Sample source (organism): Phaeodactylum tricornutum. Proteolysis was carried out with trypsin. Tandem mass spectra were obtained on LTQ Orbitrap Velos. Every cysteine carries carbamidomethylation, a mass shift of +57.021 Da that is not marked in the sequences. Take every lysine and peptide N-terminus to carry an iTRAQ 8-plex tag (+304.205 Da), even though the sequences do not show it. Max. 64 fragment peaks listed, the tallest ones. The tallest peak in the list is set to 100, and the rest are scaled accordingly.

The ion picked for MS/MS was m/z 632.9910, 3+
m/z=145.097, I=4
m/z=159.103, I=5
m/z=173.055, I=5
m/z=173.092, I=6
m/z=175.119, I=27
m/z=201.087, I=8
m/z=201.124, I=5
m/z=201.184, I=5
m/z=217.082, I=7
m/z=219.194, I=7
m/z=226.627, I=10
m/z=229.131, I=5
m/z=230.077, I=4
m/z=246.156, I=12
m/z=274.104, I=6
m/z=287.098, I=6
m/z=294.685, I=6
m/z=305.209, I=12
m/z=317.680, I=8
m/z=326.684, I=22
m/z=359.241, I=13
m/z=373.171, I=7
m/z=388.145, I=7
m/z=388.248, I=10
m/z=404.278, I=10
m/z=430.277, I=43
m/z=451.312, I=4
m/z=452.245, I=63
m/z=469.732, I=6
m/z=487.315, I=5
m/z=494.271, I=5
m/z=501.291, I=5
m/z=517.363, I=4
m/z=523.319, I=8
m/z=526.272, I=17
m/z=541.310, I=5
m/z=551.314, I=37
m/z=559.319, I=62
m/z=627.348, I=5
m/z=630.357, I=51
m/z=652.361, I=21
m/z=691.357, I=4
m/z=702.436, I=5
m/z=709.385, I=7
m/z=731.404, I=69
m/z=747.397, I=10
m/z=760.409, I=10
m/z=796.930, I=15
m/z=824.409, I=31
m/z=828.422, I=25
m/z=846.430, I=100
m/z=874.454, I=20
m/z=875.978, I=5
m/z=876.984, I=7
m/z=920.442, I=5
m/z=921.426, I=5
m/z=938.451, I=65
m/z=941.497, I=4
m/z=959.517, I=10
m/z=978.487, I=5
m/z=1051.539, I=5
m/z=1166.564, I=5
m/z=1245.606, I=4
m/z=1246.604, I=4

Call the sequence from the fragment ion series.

The precursor appears at m/z 632.9910 with charge 3+; its neutral mass is 1895.951 Da.

y series from the C-terminal end, starting value H2O + H+ (19.018):
y1 175.119: +156.101 = R
y2 246.156: +71.037 = A
y3 359.241: +113.085 = L/I
y4 430.277: +71.036 = A
y5 559.319: +129.042 = E
y6 630.357: +71.038 = A
y7 731.404: +101.047 = T
y8 846.430: +115.026 = D
y9 959.517: +113.087 = L/I
y? 1245.606: +286.089 = a gap (residues unknown)
Going from the last y ion to the whole peptide (MH+): 651.35 = a gap (residues unknown)

b ladder (N-terminus first), start = proton (1.007):
b1 452.245: +451.238 = M(+15.99) with the terminal +304.21
b2 551.314: +99.069 = V
b3 652.361: +101.047 = T
b4 709.385: +57.024 = G
b5 824.409: +115.024 = D
b6 938.451: +114.042 = N
b7 1051.539: +113.088 = L/I
b8 1166.564: +115.025 = D

The peptide in the match is M[Oxidation]VTGDNLDTAEAIAR, at 1895.957 Da by calculation. Caveat: nothing in these steps tells L from I.

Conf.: 0.99
Fragment ions: 145.097 int. TA-CO, 173.055 int. GD, 173.092 int. TA, 175.119 y1, 201.087 int. AE, 201.124 int. VT, 217.082 int. DT, 229.131 y2-NH3, 230.077 int. DN, 246.156 y2, 274.104 int. TGD, 287.098 int. GDN, 359.241 y3, 373.171 int. VTGD, 388.145 int. TGDN, 430.277 y4, 452.245 b1, 487.315 b2-CH4SO, 523.319 a2, 541.310 y5-H2O, 551.314 b2, 559.319 y5, 630.357 y6, 652.361 b3, 709.385 b4, 731.404 y7, 760.409 b5-CH4SO, 824.409 b5, 828.422 y8-H2O, 846.430 y8, 874.454 b6-CH4SO, 920.442 b6-H2O, 921.426 b6-NH3, 938.451 b6, 941.497 y9-H2O, 959.517 y9, 1051.539 b7, 1166.564 b8, 1245.606 y12, 1246.604 y12 isotope